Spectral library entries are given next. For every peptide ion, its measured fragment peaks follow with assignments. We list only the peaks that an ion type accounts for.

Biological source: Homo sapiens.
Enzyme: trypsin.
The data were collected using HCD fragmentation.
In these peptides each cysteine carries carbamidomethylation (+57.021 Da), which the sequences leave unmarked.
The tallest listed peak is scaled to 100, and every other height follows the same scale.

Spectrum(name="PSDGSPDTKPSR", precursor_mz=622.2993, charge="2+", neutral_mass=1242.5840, peakList=[(112.087,10,"R-NH3 immonium"),(157.097,18,"a2"),(158.093,35,"y1-NH3"),(175.119,100,"y1"),(185.092,18,"b2"),(245.125,73,"y2-NH3"),(262.151,19,"y2"),(282.108,10,"b3-H2O"),(300.120,18,"b3"),(359.203,24,"y3"),(400.716,29,"y7++"),(426.160,11,"b5-H2O"),(444.173,17,"b5"),(588.347,28,"y5"),(613.292,16,"precursor-H2O++"),(800.427,78,"y7"),(944.486,28,"y9"),(1059.512,31,"y10"),(1146.538,42,"y11")])
Estimated probability: 99%

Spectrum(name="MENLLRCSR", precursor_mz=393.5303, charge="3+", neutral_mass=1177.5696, peakList=[(102.055,5,"E immonium"),(104.053,49,"M immonium"),(112.087,6,"R-NH3 immonium"),(157.108,1,"y1-H2O"),(158.092,4,"y1-NH3"),(175.119,13,"y1"),(200.139,6,"internal-NL-CO"),(226.082,3,"internal-EN-H2O"),(228.134,3,"internal-NL"),(233.095,15,"a2"),(244.092,4,"internal-EN"),(261.091,5,"b2"),(262.151,2,"y2"),(289.645,4,"y4++"),(339.167,2,"internal-ENL-H2O"),(346.187,6,"y5++"),(357.177,1,"internal-ENL"),(402.731,8,"y6++"),(405.152,1,"y3-NH3"),(422.182,6,"y3"),(451.238,7,"y7-NH3++"),(459.750,61,"y7++"),(515.267,17,"y8-H2O++"),(524.272,100,"y8++"),(561.255,10,"y4-NH3"),(674.340,9,"y5-NH3"),(787.425,3,"y6-NH3")])
Estimated probability: 99%

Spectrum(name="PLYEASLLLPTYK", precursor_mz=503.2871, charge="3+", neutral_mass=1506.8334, peakList=[(129.103,2,"y1-H2O"),(130.087,2,"y1-NH3"),(136.076,4,"Y immonium"),(147.113,6,"y1"),(173.129,3,"internal-SL-CO"),(183.149,3,"a2"),(199.181,12,"internal-LL-CO"),(201.124,4,"internal-SL"),(211.144,4,"b2"),(227.177,10,"internal-LL"),(254.643,18,"y4++"),(310.178,18,"y2"),(374.206,5,"b3"),(411.226,3,"y3"),(490.266,5,"y4-H2O"),(508.277,100,"y4"),(574.294,12,"b5"),(603.354,6,"y5-H2O"),(621.364,52,"y5"),(643.312,26,"b6-H2O"),(661.319,27,"b6"),(734.450,43,"y6"),(756.392,23,"b7-H2O"),(774.403,22,"b7"),(847.538,5,"y7"),(887.493,17,"b8")])
Estimated probability: 99%

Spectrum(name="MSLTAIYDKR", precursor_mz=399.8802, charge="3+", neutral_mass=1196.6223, peakList=[(136.075,23,"Y immonium"),(175.119,62,"y1"),(191.084,8,"a2"),(219.080,5,"b2"),(284.160,18,"internal-SLT-H2O"),(302.169,8,"internal-SLT"),(303.213,100,"y2"),(347.697,11,"y5++"),(418.239,9,"y3"),(433.739,24,"y7++"),(581.304,63,"y4"),(694.383,49,"y5"),(765.423,56,"y6"),(866.471,64,"y7")])
Estimated probability: 99%